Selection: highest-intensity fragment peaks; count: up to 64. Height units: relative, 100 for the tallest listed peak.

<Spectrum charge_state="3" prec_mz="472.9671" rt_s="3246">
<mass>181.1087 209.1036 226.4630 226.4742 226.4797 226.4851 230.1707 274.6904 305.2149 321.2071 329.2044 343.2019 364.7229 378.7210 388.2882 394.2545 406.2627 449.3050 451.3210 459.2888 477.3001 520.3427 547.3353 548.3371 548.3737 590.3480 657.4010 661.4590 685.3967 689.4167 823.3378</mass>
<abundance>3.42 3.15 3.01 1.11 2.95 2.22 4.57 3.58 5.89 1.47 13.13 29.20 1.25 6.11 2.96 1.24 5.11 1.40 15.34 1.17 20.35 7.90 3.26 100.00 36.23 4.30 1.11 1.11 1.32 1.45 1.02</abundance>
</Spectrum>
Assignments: 181.1087 internal AH-28, 209.1036 internal AH, 274.6904 y2^2, 305.2149 intact tag, 343.2019 b4^2, 378.7210 b5^2, 406.2627 b1, 449.3050 a2, 451.3210 y1, 459.2888 b2-18, 477.3001 b2, 520.3427 a3, 548.3371 b3, 548.3737 y2, 657.4010 a4, 661.4590 y3, 685.3967 b4
Assignment: [TMTpro]-TAAHAIPK[TMTpro]
Estimated probability: 99%
Also possible: nothing close
Mods: a TMTpro tag on the N-terminus and a TMTpro tag on K8
Monoisotopic mass: 1415.8746 Da
Explained intensity: 85%
Backbone bonds with an ion: 7 of 7
Precursor neutral mass: 1415.879 Da
Order not fixed by the main ion series: none

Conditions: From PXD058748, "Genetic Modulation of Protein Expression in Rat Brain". Species sampled: Rattus norvegicus. The sample: material: whole brain. Proteins were proteolysed with trypsin. Acquired on Orbitrap Fusion with HCD.